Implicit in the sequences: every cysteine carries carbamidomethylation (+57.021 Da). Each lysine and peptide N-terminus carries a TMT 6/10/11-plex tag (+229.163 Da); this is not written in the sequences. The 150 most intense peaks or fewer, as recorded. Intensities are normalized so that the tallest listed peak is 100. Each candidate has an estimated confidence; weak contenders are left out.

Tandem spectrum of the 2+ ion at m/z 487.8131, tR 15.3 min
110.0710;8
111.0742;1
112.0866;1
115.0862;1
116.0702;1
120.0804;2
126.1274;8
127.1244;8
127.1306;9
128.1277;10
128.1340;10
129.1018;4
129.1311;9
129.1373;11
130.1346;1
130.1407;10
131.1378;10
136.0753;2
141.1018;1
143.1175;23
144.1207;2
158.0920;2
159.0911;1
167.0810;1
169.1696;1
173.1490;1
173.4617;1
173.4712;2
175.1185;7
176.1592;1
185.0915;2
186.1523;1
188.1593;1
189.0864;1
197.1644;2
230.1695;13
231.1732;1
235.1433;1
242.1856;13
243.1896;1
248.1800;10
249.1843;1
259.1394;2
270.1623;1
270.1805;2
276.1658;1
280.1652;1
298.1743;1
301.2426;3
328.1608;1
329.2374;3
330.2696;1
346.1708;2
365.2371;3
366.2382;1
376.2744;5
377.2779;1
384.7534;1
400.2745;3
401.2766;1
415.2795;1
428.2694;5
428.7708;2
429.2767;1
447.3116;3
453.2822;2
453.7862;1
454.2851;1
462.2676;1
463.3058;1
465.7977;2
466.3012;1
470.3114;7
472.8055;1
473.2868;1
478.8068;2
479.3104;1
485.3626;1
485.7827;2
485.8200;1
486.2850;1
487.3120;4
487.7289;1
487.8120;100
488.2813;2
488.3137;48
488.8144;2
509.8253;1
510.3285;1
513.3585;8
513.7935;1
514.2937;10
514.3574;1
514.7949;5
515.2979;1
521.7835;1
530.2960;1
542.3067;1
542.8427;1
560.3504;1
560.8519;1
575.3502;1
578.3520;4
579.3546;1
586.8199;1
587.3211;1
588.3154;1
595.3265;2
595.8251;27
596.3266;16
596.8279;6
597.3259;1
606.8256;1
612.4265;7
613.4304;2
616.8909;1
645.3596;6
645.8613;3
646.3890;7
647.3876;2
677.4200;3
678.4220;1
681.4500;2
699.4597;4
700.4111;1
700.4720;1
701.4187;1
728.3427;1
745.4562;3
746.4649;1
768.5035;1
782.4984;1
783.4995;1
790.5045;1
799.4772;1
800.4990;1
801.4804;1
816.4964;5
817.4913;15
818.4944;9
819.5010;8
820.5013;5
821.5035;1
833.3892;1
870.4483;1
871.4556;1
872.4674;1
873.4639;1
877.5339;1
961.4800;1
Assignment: VALVSTR
Confidence in the match: 99%
Error: -0.7 ppm; Backbone bonds with an ion: 6 of 6; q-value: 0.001; From protein: Uncharacterized protein (CTHT_0058580, G0SCW2); Position in protein: 42-48; Species: Chaetomium thermophilum; Neutral mass: 973.612 Da; Order not shown by the fragments: none
Marked peaks: precursor++ 487.8120; precursor++ 13C 488.3137; cleaved tag 230.1695; reporter ion 129.1373; reporter ion 128.1277; reporter ion 130.1407; reporter ion 131.1378; reporter ion 128.1340; reporter ion 127.1306; reporter ion 129.1311; reporter ion 127.1244; reporter ion 126.1274; b3 513.3585; y6 646.3890; y1 175.1185; b4 612.4265; b5 699.4597; b1 329.2374; b2 400.2745; a1 301.2426; precursor++ 13C2 488.8144; y1-NH3 158.0920; precursor-H2O++ 478.8068; y2-NH3 259.1394; y3-NH3 346.1708; y6 13C 647.3876; b4 13C 613.4304; b5-H2O 681.4500; b3 13C 514.3574; precursor-H2O++ 13C 479.3104; cleaved tag 13C 231.1732; reporter ion 130.1346; y5 575.3502; b6-H2O 782.4984; imm. R-NH3 112.0866; y4 462.2676; b6 800.4990; a3 485.3626; y2 276.1658; b2 13C 401.2766; b6-H2O 13C 783.4995

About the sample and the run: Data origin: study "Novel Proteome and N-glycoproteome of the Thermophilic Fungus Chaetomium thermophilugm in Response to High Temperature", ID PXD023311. The analysed material came from Thermochaetoides thermophila. The sample: strain: CGMCC 3.17990; material: mycelium; medium: CCM medium; time: 3 days growth; temperature: 30, 50 and 55 °C mixed in one TMT set; fraction: 12. The protease used was trypsin. Note that the data were acquired on Q Exactive Plus with HCD fragmentation.